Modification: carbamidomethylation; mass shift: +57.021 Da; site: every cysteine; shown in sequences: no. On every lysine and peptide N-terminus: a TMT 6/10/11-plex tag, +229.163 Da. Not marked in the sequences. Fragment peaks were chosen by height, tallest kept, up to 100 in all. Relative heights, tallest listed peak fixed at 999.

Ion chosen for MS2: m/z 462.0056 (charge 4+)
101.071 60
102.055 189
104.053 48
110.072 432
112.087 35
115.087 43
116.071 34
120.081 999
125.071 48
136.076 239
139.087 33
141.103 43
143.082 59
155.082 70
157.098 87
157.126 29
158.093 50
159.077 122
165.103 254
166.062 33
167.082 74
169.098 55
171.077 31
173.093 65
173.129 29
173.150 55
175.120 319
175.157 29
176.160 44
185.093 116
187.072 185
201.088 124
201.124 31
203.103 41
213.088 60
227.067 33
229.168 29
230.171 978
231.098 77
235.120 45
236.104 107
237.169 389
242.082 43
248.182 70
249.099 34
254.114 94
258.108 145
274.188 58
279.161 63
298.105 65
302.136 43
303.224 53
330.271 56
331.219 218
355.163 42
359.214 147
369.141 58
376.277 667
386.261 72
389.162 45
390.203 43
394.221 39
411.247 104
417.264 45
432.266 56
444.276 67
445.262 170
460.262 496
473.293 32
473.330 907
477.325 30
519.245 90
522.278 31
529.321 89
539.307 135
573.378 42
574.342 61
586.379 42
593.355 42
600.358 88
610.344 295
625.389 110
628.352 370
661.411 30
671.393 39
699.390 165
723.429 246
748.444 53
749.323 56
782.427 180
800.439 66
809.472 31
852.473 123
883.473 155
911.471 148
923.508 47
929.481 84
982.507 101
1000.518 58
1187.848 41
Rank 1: ETPAATEAPSSTPK (secure)
PTMs: only the fixed ones; Formula: C74[13C]8H135N17[15N]2O28; Calculated mass: 1843.9933 Da; Error: -0.0 ppm; Explained intensity: 47%; Bonds covered: 11 of 13; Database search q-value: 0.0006; Protein match: Brain acid soluble protein 1 (BASP1, P80723); Precursor neutral mass: 1843.993 Da; Order taken from the database: P3-A4, S11-T12
Peak labels: 376.277 -> y1, 473.330 -> y2, 237.169 -> y2++, 661.411 -> y4, 748.444 -> y5, 359.214 -> b1, 460.262 -> b2, 628.352 -> b4, 699.390 -> b5, 800.439 -> b6, 929.481 -> b7, 1000.518 -> b8, 539.307 -> b3-H2O, 610.344 -> b4-H2O, 782.427 -> b6-H2O, 911.471 -> b7-H2O, 982.507 -> b8-H2O, 331.219 -> a1, 432.266 -> a2, 529.321 -> a3, 600.358 -> a4, 671.393 -> a5, 302.136 -> ATE internal, 102.055 -> immonium E, 230.171 -> intact tag

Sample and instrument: Species of origin: Homo sapiens. Sample conditions: strain: iPSC line with NKX2-1 GFP and SFTPC tdTomato reporters; material: iPSC-derived alveolar epithelial type 2 cells; genotype: doxycycline-inducible KRAS G12D in AAVS1; extract: whole proteome; tmt mix: doxycycline vs vehicle. Digestion of the proteins employed trypsin. Measured on Q Exactive HF-X. The peak lists were processed by MaxQuant, which moves fragments of known charge to their 1+ m/z.